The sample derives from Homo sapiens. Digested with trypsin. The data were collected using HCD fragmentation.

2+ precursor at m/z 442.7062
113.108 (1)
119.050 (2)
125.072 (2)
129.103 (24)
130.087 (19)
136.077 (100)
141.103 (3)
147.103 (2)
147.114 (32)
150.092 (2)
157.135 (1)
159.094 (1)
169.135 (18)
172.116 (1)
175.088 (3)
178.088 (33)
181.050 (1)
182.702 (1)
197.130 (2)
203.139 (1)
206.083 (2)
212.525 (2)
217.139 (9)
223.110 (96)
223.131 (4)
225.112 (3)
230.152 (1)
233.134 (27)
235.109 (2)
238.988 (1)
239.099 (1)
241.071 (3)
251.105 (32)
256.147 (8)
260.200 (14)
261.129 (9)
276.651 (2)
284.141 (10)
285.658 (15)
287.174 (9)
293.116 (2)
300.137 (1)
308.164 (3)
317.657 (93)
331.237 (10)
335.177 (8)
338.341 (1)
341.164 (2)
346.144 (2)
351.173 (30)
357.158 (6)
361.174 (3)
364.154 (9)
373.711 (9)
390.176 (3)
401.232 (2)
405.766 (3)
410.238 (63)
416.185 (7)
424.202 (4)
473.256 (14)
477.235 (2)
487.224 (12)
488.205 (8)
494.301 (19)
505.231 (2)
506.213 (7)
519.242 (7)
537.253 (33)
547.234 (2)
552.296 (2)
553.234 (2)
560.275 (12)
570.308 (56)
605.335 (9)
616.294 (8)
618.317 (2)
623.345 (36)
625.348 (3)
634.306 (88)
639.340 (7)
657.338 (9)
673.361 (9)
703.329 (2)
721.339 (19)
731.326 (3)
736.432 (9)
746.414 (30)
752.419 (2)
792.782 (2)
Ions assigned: y1 at 147.114; y3 at 351.173; y4 at 537.253; y5 at 634.306; y5++ at 317.657; y6 at 721.339; y6++ at 361.174; b2 at 251.105; y1-H2O at 129.103; y1-NH3 at 130.087; y2-CH4SO at 230.152; y3-CH4SO at 287.174; y4-CH4SO at 473.256; y4-H2O at 519.242; y5-CH4SO at 570.308; y5-CH4SO++ at 285.658; y6-CH4SO at 657.338; y6-H2O at 703.329; a2 at 223.110; internal PW-CO at 256.147; internal PW at 284.141; internal PWG at 341.164; Imm-Y at 136.077; Imm-W at 159.094
Leading candidate: YSPWGM[Oxidation]K - 0.99
PTMs: oxidation on M6; Mass error: +9.1 ppm; Share of listed intensity explained: 60%; Cleavages seen: 5 of 6; Species: Homo sapiens; Residues whose order the peaks leave open: G5-M6